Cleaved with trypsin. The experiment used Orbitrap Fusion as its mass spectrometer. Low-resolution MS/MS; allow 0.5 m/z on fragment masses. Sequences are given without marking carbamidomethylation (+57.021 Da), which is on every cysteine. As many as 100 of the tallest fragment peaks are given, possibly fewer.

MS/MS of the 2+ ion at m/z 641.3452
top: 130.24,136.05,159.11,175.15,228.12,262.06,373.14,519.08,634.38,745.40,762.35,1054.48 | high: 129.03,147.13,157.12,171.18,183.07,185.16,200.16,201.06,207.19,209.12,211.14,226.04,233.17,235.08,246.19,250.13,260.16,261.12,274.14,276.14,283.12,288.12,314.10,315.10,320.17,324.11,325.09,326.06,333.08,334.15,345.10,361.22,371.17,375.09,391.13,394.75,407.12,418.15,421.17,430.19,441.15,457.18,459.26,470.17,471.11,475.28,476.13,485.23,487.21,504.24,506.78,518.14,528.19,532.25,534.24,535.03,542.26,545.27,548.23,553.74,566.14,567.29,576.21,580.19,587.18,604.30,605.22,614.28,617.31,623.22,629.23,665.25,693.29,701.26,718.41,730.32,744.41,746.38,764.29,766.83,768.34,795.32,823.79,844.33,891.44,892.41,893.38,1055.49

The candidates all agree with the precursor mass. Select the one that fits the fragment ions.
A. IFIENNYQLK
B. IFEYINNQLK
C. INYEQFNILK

The peptide is INYEQFNILK (C).

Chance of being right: 99%
Explained peaks:
* 129.03 = y1-H2O
* 136.05 = imm(Y)
* 147.13 = y1
* 200.16 = a2
* 228.12 = b2
* 260.16 = y2
* 373.14 = y3 or b3-H2O
* 391.13 = b3
* 487.21 = y4
* 617.31 = y5-NH3
* 634.38 = y5
* 762.35 = y6
* 795.32 = b6
* 891.44 = y7
* 1054.48 = y8
* 1055.49 = y8 iso1